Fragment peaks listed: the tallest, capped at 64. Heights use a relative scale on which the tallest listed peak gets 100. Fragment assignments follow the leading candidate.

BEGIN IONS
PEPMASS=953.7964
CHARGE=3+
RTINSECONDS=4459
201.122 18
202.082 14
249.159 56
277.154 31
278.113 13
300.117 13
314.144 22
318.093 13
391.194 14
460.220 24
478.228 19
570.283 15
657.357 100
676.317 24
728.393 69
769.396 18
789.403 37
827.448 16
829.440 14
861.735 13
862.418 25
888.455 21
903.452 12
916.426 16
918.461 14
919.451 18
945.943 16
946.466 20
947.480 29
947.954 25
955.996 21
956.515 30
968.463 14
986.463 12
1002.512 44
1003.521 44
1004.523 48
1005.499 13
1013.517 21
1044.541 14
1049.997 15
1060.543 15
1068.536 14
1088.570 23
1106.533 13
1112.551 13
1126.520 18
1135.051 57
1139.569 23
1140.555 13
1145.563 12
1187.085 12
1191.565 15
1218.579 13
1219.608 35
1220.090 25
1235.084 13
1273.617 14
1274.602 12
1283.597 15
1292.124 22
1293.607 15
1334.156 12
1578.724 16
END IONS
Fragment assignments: 676.317 -> y5 | 789.403 -> y6 | 888.455 -> y7 | 1002.512 -> y8 | 1139.569 -> y9 | 570.283 -> y9 2+ | 1578.724 -> y12 | 903.452 -> y14 2+ | 1106.533 -> y17 2+ | 1135.051 -> y18 2+ | 1191.565 -> y19 2+ | 1235.084 -> y20 2+ | 1292.124 -> y21 2+ | 277.154 -> b2 | 391.194 -> b3 | 478.228 -> b4 | 986.463 -> b16 2+ | 1126.520 -> y18-NH3 2+ | 1283.597 -> y21-NH3 2+ | 460.220 -> b4-H2O | 1334.156 -> b22-H2O 2+ | 249.159 -> a2 | 1003.521 -> y8 iso1 | 1004.523 -> y8 iso2
Peptide call: LYNSIGNYEKVFEYHNVLSNWNR
Confidence: firm
PTMs: none
Elemental formula: C131H187N35O38
Monoisotopic mass: 2858.3776 Da
Precursor mass error: -3.6 ppm
Backbone bonds with an ion: 12 of 22
From protein: Amyloid protein-binding protein 2 (APPBP2, Q92624)
Protein positions: 523-545
Order taken from the database: L1-Y2, N7-E9, K10-V11, F12-Y14, S19-R23
Probable second peptide in the scan: GQQLVM[Oxidation]MPNKHNVEVLGILSDDVETDTVAPGENLK (4+, m/z 952.48): 314.144 -> b3 | 657.357 -> y6 | 728.393 -> y7 | 1273.617 -> y12

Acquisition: Sample origin: Homo sapiens. Conditions of this sample: strain: HEK293; material: cell lysate; extract: GFP-Trap affinity pull-down. The protease used was trypsin. The mass spectrometer used was Q Exactive HF-X, with HCD as the fragmentation method.